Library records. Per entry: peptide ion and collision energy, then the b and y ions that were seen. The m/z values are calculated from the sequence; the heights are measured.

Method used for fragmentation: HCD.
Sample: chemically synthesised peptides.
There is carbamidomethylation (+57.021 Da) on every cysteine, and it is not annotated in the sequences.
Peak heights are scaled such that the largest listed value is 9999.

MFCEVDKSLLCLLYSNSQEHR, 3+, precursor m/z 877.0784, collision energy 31
(175.119, 3100) (y1), (279.116, 1200) (b2), (312.178, 1700) (y2), (429.197, 1000) (y7^2), (439.147, 900) (b3)
(441.220, 500) (y3), (510.728, 1100) (y8^2), (568.189, 800) (b4), (569.279, 600) (y4), (612.294, 800) (b10^2)
(656.311, 1500) (y5), (692.309, 700) (b11^2), (770.354, 2099) (y6), (782.285, 600) (b6), (857.386, 7597) (y7)
(860.428, 600) (y14^2), (910.380, 700) (b7), (924.475, 1100) (y15^2), (981.989, 900) (y16^2), (997.412, 600) (b8)
(1020.449, 9999) (y8), (1031.523, 700) (y17^2), (1110.496, 900) (b9), (1133.533, 5698) (y9), (1176.060, 1200) (y19^2)
(1223.580, 1999) (b10), (1246.617, 1500) (y10), (1383.611, 600) (b11), (1406.648, 1500) (y11), (1496.695, 500) (b12)

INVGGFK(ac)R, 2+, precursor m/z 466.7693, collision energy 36
(175.119, 1800) (y1), (228.134, 5000) (b2), (327.203, 100) (b3), (345.224, 500) (y2), (492.293, 500) (y3)
(549.314, 2199) (y4), (588.314, 100) (b6), (606.336, 9999) (y5), (705.404, 6098) (y6), (819.447, 3300) (y7)

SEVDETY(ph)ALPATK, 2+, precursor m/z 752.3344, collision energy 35
(147.113, 1600) (y1), (217.082, 6298) (b2), (248.160, 1800) (y2), (316.150, 200) (b3), (319.198, 700) (y3)
(416.250, 9999) (y4), (472.728, 400) (y8^2), (529.334, 1000) (y5), (600.372, 700) (y6), (843.401, 1000) (y7)
(944.449, 1200) (y8), (1188.518, 1200) (y10), (1287.587, 200) (y11)